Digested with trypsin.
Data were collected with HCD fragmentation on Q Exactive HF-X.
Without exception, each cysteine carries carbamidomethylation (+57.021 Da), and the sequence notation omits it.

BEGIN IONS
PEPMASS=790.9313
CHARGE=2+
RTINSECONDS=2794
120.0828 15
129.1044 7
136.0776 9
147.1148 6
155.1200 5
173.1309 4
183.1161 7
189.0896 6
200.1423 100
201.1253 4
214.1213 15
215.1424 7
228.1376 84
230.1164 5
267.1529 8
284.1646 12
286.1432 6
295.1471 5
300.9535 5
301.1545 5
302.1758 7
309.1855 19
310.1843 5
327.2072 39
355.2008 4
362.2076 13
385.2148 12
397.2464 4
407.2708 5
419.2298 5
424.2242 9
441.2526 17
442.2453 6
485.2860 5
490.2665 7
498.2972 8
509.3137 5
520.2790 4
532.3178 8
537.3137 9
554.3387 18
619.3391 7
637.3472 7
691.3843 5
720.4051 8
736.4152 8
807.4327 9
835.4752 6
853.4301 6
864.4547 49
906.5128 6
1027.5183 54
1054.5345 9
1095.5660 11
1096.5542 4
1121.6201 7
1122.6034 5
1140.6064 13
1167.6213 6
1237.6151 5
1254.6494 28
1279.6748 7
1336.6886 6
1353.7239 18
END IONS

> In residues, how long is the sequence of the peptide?
15 amino acid residues.

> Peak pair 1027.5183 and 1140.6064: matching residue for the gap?
The spacing comes out at 113.0881. That corresponds to leucine or isoleucine (L/I), residue mass 113.0841.

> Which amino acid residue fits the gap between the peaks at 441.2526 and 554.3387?
A residue mass of 113.0841, that of leucine or isoleucine (L/I), matches the observed gap of 113.0861.

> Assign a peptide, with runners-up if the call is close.
NIVNLYGSTSGLNTK
Match probability: 0.99

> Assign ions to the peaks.
129.1044 [y_1-H2O+] | 136.0776 [Y immonium] | 147.1148 [y_1+] | 189.0896 [internal ST] | 200.1423 [a_2+] | 214.1213 [internal VN] | 228.1376 [b_2+] | 310.1843 [b_3-NH3+] | 327.2072 [b_3+] | 362.2076 [y_3+] | 424.2242 [b_4-NH3+] | 441.2526 [b_4+] | 532.3178 [y_5+] | 537.3137 [b_5-NH3+] | 554.3387 [b_5+] | 720.4051 [y_7+] | 807.4327 [y_8+] | 864.4547 [y_9+] | 1027.5183 [y_10+] | 1122.6034 [y_11-H2O+] | 1140.6064 [y_11+] | 1237.6151 [y_12-NH3+] | 1254.6494 [y_12+] | 1336.6886 [y_13-NH3+] | 1353.7239 [y_13+]

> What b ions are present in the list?
b2, b3, b4 and b5.